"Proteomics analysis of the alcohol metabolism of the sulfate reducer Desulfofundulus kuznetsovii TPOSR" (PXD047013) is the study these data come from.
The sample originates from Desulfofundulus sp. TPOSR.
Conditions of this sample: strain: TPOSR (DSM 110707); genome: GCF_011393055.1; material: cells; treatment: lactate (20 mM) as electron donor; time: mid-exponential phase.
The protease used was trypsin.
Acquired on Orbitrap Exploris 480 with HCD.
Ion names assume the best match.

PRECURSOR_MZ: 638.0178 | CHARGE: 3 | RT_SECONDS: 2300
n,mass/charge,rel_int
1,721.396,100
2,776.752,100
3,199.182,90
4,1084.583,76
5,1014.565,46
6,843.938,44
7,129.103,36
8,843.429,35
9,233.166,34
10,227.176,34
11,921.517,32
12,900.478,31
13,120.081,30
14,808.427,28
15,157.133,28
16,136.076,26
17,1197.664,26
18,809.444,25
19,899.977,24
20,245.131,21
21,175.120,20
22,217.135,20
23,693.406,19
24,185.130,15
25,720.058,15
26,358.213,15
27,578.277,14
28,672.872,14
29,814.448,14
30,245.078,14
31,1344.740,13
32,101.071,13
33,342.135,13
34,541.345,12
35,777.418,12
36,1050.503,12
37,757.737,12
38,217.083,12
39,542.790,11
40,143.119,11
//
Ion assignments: none made
Sequence: unidentified
Measured neutral mass: 1911.032 Da